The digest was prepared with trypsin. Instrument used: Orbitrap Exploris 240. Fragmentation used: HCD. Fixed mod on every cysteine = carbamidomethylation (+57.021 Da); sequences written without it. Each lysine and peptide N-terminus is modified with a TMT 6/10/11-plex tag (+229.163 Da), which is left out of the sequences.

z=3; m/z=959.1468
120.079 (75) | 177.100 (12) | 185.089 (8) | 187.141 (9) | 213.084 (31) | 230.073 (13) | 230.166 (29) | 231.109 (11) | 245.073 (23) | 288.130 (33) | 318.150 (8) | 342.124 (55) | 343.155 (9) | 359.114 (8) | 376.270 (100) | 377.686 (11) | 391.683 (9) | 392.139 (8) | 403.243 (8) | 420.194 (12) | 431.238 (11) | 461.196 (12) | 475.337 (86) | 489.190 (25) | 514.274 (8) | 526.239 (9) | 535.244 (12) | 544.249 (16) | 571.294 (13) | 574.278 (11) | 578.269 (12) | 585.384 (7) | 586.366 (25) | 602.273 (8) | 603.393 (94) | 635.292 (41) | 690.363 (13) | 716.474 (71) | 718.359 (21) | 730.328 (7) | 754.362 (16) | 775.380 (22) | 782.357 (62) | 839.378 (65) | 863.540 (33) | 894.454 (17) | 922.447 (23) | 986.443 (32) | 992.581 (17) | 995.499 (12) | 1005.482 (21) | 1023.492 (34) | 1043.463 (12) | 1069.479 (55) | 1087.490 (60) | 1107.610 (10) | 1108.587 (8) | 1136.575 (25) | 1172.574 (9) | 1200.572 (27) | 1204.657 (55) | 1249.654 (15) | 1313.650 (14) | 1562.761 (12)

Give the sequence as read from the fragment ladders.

Precursor: m/z 959.1468; charge: 3+; neutral mass: 2874.419 Da.

With water plus a proton (19.018) as the starting point, the y ladder from the C-terminus reads:
y1 376.270: +357.252 = K(+229.16)
y2 475.337: +99.067 = V
y3 603.393: +128.056 = Q
y4 716.474: +113.081 = L/I
y5 863.540: +147.066 = F
y6 992.581: +129.041 = E
y7 1107.610: +115.029 = D
y8 1204.657: +97.047 = P
y? 1562.761: +358.104 = a gap (residues unknown)
The gap from the last y ion to the whole peptide (MH+) is 1312.66, which corresponds to a gap (residues unknown)

b series, read from the N-terminus, starting from a proton (1.007):
b2 431.238: +430.231 = maybe N + S, after taking off the terminal +229.16; order not shown
b3 578.269: +147.031 = M(+15.99)
b4 635.292: +57.023 = G
b5 782.357: +147.065 = F
b6 839.378: +57.021 = G
b7 986.443: +147.065 = F
b8 1087.490: +101.047 = T
b9 1200.572: +113.082 = L/I
b10 1313.650: +113.078 = L/I

Reading, N- to C-terminus: [430.231]M(+15.99)GFGFTLL[358.104]PDEFLQVK (unresolved stretches are given as masses). L = Leu or Ile.

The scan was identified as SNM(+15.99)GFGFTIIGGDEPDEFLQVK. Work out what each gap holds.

430.231: (+229.16)-SN, 430.238 by calculation
358.104: GGDE, 358.112 by calculation
Calculated mass 2874.452 Da; observed 2874.419 Da.

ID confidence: very high, 99%
Matched peaks: 120.079 -> immonium F, 185.089 -> internal PD-CO, 213.084 -> internal PD, 230.073 -> internal GGD, 230.166 -> intact tag, 245.073 -> internal DE, 342.124 -> internal DEP, 343.155 -> internal IGGD, 359.114 -> internal GGDE, 376.270 -> y(1), 392.139 -> internal DEF, 403.243 -> a(2), 431.238 -> b(2), 475.337 -> y(2), 489.190 -> internal PDEF, 514.274 -> b(3)-CH4SO, 571.294 -> b(4)-CH4SO, 578.269 -> b(3), 585.384 -> y(3)-H2O, 586.366 -> y(3)-NH3, 602.273 -> internal PDEFL, 603.393 -> y(3), 635.292 -> b(4), 716.474 -> y(4), 718.359 -> b(5)-CH4SO, 730.328 -> internal PDEFLQ, 754.362 -> a(5), 775.380 -> b(6)-CH4SO, 782.357 -> b(5), 839.378 -> b(6), 863.540 -> y(5), 922.447 -> b(7)-CH4SO, 986.443 -> b(7), 992.581 -> y(6), 1023.492 -> b(8)-CH4SO, 1069.479 -> b(8)-H2O, 1087.490 -> b(8), 1107.610 -> y(7), 1136.575 -> b(9)-CH4SO, 1172.574 -> a(9), 1200.572 -> b(9), 1204.657 -> y(8), 1249.654 -> b(10)-CH4SO, 1313.650 -> b(10), 1562.761 -> y(12)